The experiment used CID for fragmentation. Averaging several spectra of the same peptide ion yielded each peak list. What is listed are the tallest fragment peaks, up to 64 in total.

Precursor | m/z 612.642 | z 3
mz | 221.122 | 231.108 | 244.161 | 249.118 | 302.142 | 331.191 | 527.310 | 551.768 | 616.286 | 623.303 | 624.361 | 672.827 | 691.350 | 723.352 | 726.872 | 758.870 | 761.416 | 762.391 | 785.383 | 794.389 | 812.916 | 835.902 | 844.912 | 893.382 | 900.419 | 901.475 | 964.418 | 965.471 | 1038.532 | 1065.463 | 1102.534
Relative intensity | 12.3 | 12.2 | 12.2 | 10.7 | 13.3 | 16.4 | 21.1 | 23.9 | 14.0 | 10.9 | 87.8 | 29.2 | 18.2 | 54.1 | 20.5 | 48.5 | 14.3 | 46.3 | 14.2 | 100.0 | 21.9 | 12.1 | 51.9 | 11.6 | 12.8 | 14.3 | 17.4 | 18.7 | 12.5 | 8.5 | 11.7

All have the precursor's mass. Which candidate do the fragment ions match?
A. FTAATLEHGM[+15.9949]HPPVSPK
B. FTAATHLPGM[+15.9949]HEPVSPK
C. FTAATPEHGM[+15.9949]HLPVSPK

A, that is, FTAATLEHGM[+15.9949]HPPVSPK.

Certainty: 0.99
Assigned peaks: {"221.122": "a2", "231.108": "b2-H2O", "244.161": "y2", "249.118": "b2", "302.142": "b3-H2O", "331.191": "y3", "527.310": "y5", "551.768": "y10 2+", "616.286": "y11 2+", "624.361": "y6", "672.827": "y12 2+", "691.350": "y13-CH4SO 2+", "723.352": "y13 2+", "726.872": "y14-CH4SO 2+", "758.870": "y14 2+", "761.416": "y7", "762.391": "y15-CH4SO 2+", "785.383": "y15-H2O 2+", "794.389": "y15 2+", "812.916": "y16-CH4SO 2+", "835.902": "y16-H2O 2+", "844.912": "y16 2+", "901.475": "y9-CH4SO", "965.471": "y9", "1038.532": "y10-CH4SO", "1102.534": "y10"}